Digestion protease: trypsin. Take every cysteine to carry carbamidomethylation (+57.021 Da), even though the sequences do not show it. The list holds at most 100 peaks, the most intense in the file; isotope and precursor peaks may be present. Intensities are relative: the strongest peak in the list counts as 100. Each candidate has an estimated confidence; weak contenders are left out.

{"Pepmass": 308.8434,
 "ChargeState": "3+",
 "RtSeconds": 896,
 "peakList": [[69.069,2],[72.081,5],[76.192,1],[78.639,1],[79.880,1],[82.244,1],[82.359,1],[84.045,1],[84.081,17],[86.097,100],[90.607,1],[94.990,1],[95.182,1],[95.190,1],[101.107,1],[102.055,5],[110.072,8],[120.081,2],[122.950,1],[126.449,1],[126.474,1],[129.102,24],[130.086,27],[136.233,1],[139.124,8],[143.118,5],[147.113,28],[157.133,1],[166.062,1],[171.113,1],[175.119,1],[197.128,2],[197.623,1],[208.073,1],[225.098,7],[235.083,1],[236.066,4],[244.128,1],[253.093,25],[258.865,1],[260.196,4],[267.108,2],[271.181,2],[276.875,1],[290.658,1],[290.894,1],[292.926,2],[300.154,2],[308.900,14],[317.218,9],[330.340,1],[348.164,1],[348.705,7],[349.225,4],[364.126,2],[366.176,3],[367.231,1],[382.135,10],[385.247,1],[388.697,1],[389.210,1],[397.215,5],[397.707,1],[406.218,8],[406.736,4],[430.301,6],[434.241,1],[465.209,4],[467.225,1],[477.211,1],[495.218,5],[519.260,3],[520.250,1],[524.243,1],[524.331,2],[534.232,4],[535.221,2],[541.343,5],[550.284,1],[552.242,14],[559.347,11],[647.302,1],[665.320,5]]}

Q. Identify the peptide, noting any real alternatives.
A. LDHELGIK
Estimated probability: 0.99
Alternatives: none

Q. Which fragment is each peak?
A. 86.097 imm. L/I, 147.113 y1, 130.086 y1-NH3, 253.093 int(DH), 129.102 y1-H2O, 84.081 imm. K-NH3, 559.347 y5, 382.135 int(DHE), 317.218 y3, 406.218 y7²⁺, 110.072 imm. H, 348.705 y6²⁺, 225.098 int(DH-CO), 430.301 y4, 143.118 int(LG-CO), 102.055 imm. E, 665.320 b6, 397.215 y7-H2O²⁺, 495.218 b4, 260.196 y2, 366.176 b3, 267.108 int(HE), 364.126 int(DHE-H2O), 300.154 int(ELG), 467.225 a4, 477.211 b4-H2O, 397.707 y7-NH3²⁺, 84.045 imm. E-H2O, 348.164 b3-H2O, 101.107 imm. K, 171.113 int(LG)

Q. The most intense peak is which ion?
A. m/z 86.097 is assigned as imm. L/I, that is, the immonium ion of leucine or isoleucine.

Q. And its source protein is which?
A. isopentenyl-diphosphate Delta-isomerase (SMACR_04800, A0A8S9A3L4), residues 141 to 148.

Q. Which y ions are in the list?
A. y1, y2, y3, y4, y5, y6 and y7.

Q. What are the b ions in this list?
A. b3, b4 and b6.